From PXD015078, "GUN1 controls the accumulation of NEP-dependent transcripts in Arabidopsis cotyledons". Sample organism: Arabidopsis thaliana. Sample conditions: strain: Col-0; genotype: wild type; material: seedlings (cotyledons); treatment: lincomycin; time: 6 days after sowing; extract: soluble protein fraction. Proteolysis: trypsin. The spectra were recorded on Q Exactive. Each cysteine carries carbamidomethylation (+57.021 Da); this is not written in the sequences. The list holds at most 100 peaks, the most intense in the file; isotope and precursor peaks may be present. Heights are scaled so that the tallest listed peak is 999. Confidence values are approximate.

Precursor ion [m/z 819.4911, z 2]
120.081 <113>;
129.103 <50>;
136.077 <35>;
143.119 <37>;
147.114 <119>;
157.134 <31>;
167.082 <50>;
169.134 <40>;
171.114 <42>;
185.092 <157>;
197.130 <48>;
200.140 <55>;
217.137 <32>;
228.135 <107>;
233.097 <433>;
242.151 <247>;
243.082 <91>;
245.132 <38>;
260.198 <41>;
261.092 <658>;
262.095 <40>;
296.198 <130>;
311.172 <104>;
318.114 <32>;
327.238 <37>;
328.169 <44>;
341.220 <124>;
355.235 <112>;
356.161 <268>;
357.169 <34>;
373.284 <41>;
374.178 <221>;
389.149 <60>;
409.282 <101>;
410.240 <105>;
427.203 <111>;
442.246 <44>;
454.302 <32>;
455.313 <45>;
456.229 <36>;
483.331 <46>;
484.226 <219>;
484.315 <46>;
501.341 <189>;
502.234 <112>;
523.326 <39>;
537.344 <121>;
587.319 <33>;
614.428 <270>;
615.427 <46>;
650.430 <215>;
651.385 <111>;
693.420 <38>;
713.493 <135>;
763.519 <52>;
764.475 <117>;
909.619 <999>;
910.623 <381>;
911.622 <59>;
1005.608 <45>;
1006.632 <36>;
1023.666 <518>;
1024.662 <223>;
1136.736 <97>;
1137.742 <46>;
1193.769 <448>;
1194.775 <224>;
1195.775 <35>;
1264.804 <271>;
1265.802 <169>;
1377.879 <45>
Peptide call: EMLAGLNPVVIQLLK 0.99
Modifications: none | Explained intensity: 88% | Residues the ladder does not order: E1-M2, P8-V9
Interpreted peaks:
ion	m/z
y_8	909.619
b_2	261.092
y_9	1023.666
y_11	1193.769
a_2	233.097
y_8 iso1	910.623
y_12	1264.804
y_5	614.428
b_3-H2O	356.161
internal IQ	242.151
y_11 iso1	1194.775
y_9 iso1	1024.662
b_3	374.178
b_5-H2O	484.226
internal PVVIQL	650.430
y_4	501.341
y_12 iso1	1265.802
y_6	713.493
internal PVV	296.198
internal VIQ	341.220
internal PVVIQ	537.344
y_1	147.114
b_5	502.234
internal IQL	355.235
b_4-H2O	427.203
internal LN	228.135
internal NPVV	410.240
internal NPV	311.172
internal PVVI	409.282
y_10	1136.736
b_2-H2O	243.082
y_8 iso2	911.622
internal LN-CO	200.140
y_1-H2O	129.103
internal PV	197.130
y_4-H2O	483.331
y_5 iso1	615.427
y_4-NH3	484.315
y_10 iso1	1137.742
y_8++	455.313
y_13	1377.879
internal GL	171.114
y_2	260.198
y_3	373.284
b_2 iso1	262.095
internal PV-CO	169.134
internal ML	245.132
internal GL-CO	143.119
y_9-NH3	1006.632
y_11 iso2	1195.775
internal ML-CO	217.137
internal VIQL	454.302